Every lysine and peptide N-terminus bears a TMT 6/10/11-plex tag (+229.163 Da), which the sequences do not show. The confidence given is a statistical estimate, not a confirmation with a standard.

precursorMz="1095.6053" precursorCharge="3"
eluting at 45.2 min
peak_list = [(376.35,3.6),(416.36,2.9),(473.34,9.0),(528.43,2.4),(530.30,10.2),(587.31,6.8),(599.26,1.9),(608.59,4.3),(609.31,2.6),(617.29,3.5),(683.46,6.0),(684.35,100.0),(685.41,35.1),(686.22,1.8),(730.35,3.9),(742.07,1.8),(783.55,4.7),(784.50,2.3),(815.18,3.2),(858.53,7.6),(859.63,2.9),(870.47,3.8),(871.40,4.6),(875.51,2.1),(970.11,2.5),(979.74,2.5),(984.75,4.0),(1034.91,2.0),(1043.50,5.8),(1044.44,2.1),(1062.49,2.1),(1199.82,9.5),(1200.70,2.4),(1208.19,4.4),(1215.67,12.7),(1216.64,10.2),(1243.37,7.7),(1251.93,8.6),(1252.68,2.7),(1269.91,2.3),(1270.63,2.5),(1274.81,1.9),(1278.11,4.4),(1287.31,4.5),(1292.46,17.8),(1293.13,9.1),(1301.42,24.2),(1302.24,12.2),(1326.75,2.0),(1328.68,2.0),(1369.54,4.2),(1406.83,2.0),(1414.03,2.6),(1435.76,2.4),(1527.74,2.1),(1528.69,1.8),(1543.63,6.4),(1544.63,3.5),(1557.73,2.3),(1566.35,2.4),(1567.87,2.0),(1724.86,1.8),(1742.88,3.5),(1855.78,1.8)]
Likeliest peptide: SVSNLQKPTQSISQENTNSVPGGPK
ID confidence: 0.99
Lower-ranked matches: none
Modifications: only the fixed ones
Chemical formula: C132[13C]12H241N36[15N]3O47
Monoisotopic mass: 3283.7981 Da
Intensity explained: 77%
Protein: Protein PRRC2B (PRRC2B, Q5JSZ5)
Protein positions: 118-142
Taxon: Homo sapiens
Residues whose order the peaks leave open: S1-V2, S3-N4, P8-S11, S13-Q14, N16-N18
Matched peaks:
  376.35 y1
  473.34 y2
  530.30 y3
  587.31 y4
  684.35 y5
  783.55 y6
  870.47 y7
  1328.68 y11
  1543.63 y13
  1278.11 y20^2
  416.36 b2
  617.29 b4
  730.35 b5
  858.53 b6
  1215.67 b7
  608.59 b7^2
  815.18 b11^2
  871.40 b12^2
  1043.50 b15^2
  1208.19 b18^2
  1251.93 b19^2
  1301.42 b20^2
  1406.83 b23^2
  970.11 b14-18^2
  1292.46 b20-18^2
  1293.13 b20-17^2
  1199.82 y10 or b18-17^2
  685.41 y5 13C
  784.50 y6 13C
  859.63 b6 13C
  1216.64 b7 13C
  1544.63 y13 13C

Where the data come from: The sample is from Homo sapiens. Biotin labelling of BioID2-DPR expressing HEK293T cells, streptavidin bead pull-down, on-bead trypsin digestion, C18 desalting, TMT labelling; 50 cm EASY-spray column, Orbitrap Fusion Lumos, MultiNotch MS3. Experimental condition: strain: HEK293T; material: cells; extract: streptavidin pull-down of biotinylated proteins; mixed conditions: BioID2 alone, BioID2-polyGP, -polyGA, -polyPA, -polyGR, -polyPR, pools. Protease for the digest: trypsin. Which instrument and fragmentation? Orbitrap Fusion Lumos and CID. Low-resolution MS/MS; allow 0.5 m/z on fragment masses.